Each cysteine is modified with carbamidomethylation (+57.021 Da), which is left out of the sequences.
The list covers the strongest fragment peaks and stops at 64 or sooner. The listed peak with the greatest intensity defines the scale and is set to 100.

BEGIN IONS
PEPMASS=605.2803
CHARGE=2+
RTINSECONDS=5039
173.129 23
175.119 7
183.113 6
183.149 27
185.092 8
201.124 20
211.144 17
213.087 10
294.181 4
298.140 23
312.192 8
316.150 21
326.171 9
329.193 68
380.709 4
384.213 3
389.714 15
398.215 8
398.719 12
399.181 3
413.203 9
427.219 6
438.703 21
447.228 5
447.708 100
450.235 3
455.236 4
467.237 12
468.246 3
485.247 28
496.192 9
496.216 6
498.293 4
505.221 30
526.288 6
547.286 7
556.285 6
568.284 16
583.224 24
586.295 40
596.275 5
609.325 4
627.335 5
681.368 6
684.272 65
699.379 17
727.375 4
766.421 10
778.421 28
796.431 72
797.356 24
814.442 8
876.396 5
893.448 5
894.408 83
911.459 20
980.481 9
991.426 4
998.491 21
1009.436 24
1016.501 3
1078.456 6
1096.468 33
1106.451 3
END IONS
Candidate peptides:
- ISDPLTSS(ph)PGR (confidence 0.99)
Calculated mass: 1208.5438 Da | Bonds covered: 9 of 10 | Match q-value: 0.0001 | From protein: DNA replication licensing factor MCM2 (Mcm2, P97310) | Position in protein: 20-30 | Precursor neutral mass: 1208.546 Da | Residues the ladder does not order: P9-G10
Fragment assignments:
* 175.119 = y1
* 329.193 = y3
* 496.192 = y4
* 583.224 = y5
* 684.272 = y6
* 797.356 = y7
* 399.181 = y7^2
* 894.408 = y8
* 447.708 = y8^2
* 1009.436 = y9
* 505.221 = y9^2
* 1096.468 = y10
* 201.124 = b2
* 316.150 = b3
* 413.203 = b4
* 526.288 = b5
* 627.335 = b6
* 398.215 = y4-H3PO4
* 485.247 = y5-H3PO4
* 586.295 = y6-H3PO4
* 699.379 = y7-H3PO4
* 796.431 = y8-H3PO4
* 876.396 = y8-H2O
* 398.719 = y8-H3PO4^2
* 438.703 = y8-H2O^2
* 911.459 = y9-H3PO4
* 991.426 = y9-H2O
* 496.216 = y9-H2O^2
* 998.491 = y10-H3PO4
* 1078.456 = y10-H2O
* 183.113 = b2-H2O
* 298.140 = b3-H2O
* 609.325 = b6-H2O
* 173.129 = a2
* 498.293 = a5
* 596.275 = precursor-H2O^2
* 183.149 = int(PL-CO)
* 185.092 = int(DP-CO)
* 211.144 = int(PL)
* 213.087 = int(DP)
* 294.181 = int(PLT-H2O)
* 312.192 = int(PLT)
* 326.171 = int(DPL)
* 427.219 = int(DPLT)

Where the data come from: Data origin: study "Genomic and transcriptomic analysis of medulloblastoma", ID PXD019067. The sample was obtained from Mus musculus. Experimental condition: material: cerebellar neural progenitor cells (primary culture); extract: phosphopeptides. Digestion: trypsin. Acquired on LTQ Orbitrap Elite.